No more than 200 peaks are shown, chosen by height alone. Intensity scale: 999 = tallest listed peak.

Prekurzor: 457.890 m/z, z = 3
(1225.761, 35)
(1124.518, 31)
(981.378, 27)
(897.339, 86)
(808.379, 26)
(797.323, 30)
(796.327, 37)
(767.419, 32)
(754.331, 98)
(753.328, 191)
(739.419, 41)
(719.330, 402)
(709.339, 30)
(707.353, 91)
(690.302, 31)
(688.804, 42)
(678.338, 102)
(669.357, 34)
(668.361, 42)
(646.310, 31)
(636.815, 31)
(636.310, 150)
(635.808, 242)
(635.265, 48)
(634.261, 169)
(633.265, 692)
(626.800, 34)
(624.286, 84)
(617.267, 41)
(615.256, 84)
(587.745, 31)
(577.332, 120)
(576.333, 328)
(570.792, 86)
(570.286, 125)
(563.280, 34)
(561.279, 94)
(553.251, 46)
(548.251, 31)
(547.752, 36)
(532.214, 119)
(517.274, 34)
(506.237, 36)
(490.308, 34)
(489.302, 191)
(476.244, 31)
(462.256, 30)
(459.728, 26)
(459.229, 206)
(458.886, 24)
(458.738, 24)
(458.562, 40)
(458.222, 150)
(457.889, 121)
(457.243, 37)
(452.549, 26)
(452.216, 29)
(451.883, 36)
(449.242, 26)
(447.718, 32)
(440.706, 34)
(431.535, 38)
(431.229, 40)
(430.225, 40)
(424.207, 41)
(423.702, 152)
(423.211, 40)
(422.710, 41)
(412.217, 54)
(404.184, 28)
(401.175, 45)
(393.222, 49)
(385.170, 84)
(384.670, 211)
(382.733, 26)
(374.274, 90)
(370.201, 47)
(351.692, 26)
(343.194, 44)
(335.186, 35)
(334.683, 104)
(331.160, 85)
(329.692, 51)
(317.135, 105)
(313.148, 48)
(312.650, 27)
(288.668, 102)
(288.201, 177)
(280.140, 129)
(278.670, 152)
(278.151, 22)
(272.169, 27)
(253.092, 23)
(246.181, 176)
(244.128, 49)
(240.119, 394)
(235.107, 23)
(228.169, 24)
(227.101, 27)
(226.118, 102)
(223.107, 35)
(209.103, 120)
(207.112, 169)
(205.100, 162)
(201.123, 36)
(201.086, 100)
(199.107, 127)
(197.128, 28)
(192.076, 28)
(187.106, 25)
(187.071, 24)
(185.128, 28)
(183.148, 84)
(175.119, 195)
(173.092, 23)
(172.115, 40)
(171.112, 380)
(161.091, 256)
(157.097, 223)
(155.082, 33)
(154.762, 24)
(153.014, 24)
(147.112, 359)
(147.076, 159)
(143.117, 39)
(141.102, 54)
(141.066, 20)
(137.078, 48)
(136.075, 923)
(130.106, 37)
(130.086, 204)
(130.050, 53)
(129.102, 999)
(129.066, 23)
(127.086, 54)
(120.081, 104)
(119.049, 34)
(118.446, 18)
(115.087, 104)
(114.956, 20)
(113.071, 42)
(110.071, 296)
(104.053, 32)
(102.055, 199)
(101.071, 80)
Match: TMREDYSDKVK
Probability correct: 0.99
Elemental formula: C57H94N16O21S; Calculated mass: 1370.6500 Da; Explained intensity: 46%; Cleavages seen: 8 of 10; Measured neutral mass: 1370.648 Da
Fragment assignments: y1-H2O at 129.10; imm. Y at 136.08; b5 at 633.27; y1 at 147.11; y5 at 576.33; y10++ at 635.81; y1-NH3 at 130.09; imm. E at 102.06; y4 at 489.30; y2 at 246.18; a2 at 205.10; prec+++ iso1 at 458.22; y10++ iso1 at 636.31; y9++ at 570.29; prec+++ at 457.89; y5 iso1 at 577.33; internal MRED at 532.21; b5++ at 317.14; y5++ at 288.67; y9-H2O++ at 561.28; y3 at 374.27; y9++ iso1 at 570.79; internal SDK at 331.16; b5-H2O at 615.26; internal SDK-H2O at 313.15; imm. Y iso1 at 137.08; y6++ at 370.20; internal RED at 401.18; internal DKV at 343.19; y10+++ at 424.21; internal SDKV at 430.23; b6 at 796.33; y1-H2O iso1 at 130.11; prec-H2O+++ at 451.88; y10-H2O++ at 626.80; y4 iso1 at 490.31; imm. M at 104.05; y10++ iso2 at 636.82; prec-H2O+++ iso1 at 452.22; prec-H2O+++ iso2 at 452.55; y2-H2O at 228.17

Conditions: The analysed material came from Homo sapiens. Sample conditions: strain: K562; treatment: none (nuclear proteome); extract: nuclear extract, FASP digest; method: label-free, UPS2 spike-in. Digestion: trypsin. Ions fragmented via HCD.